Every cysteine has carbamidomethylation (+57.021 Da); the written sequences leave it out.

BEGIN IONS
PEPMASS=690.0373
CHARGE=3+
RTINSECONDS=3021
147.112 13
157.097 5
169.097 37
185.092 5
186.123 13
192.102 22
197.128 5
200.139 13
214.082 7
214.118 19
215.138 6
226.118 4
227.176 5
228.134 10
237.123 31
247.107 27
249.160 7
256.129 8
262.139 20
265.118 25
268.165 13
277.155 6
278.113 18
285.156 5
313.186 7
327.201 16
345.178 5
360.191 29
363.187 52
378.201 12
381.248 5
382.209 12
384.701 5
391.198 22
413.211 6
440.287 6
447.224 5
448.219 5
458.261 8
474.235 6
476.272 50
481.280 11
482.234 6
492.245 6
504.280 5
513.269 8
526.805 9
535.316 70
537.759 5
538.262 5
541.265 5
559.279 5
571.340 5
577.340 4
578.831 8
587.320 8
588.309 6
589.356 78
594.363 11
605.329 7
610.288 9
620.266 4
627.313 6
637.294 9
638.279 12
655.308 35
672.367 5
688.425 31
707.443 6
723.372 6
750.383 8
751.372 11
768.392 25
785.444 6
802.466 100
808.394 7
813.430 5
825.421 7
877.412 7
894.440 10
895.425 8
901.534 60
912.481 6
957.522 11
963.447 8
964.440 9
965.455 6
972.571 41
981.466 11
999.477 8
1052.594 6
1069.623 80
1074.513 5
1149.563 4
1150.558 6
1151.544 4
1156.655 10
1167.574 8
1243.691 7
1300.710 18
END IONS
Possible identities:
* YTLYNIGSSPAVNVLLTDK 99%
Mods: none
Elemental formula: C94H150N22O30
Calculated mass: 2067.0888 Da
Mass error: +0.6 ppm
Precursor neutral mass: 2067.090 Da
Order not fixed by the main ion series: Y1-T2
Identified fragments: 147.112 = y1; 157.097 = internal SP-CO; 169.097 = internal PA; 185.092 = internal SP; 186.123 = internal VN-CO; 197.128 = internal TL-H2O; 200.139 = internal NI-CO; 214.118 = internal VN; 215.138 = internal TL; 227.176 = internal LL; 228.134 = internal NI; 237.123 = a2; 247.107 = b2-H2O; 249.160 = internal LY-CO; 256.129 = internal SPA; 262.139 = y2; 265.118 = b2; 268.165 = internal PAV; 277.155 = internal LY; 278.113 = internal YN; 285.156 = internal NIG; 313.186 = internal VNV; 327.201 = internal NVL; 345.178 = y3-H2O; 360.191 = b3-H2O; 363.187 = y3; 378.201 = b3; 382.209 = internal PAVN; 391.198 = internal LYN; 440.287 = internal NVLL; 448.219 = internal YNIG; 458.261 = y4-H2O; 476.272 = y4; 481.280 = internal PAVNV; 492.245 = internal TLYN; 504.280 = internal LYNI; 513.269 = a4; 526.805 = y10-NH3 2+; 535.316 = y10 2+; 541.265 = b4; 571.340 = y5-H2O; 578.831 = y11 2+; 589.356 = y5; 594.363 = internal PAVNVL; 627.313 = a5; 637.294 = b5-H2O; 638.279 = b5-NH3; 655.308 = b5; 688.425 = y6; 750.383 = b6-H2O; 751.372 = b6-NH3; 768.392 = b6; 785.444 = y7-NH3; 802.466 = y7; 808.394 = b7-NH3; 825.421 = b7; 894.440 = b8-H2O; 895.425 = b8-NH3; 901.534 = y8; 972.571 = y9; 981.466 = b9-H2O; 999.477 = b9; 1052.594 = y10-NH3; 1069.623 = y10; 1149.563 = b11-H2O; 1156.655 = y11; 1167.574 = b11; 1243.691 = y12; 1300.710 = y13

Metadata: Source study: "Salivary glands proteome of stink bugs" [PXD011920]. Comparative proteomics of salivary glands from two phytophagous stink bugs, the invasive brown marmorated stink bug and the native southern green stink bug, to characterise salivary proteins potentially involved in plant-insect interactions. Salivary glands were dissected from mature females of each species and analysed by LC-MS/MS. Protease: trypsin. The peptides were measured on Q Exactive Plus.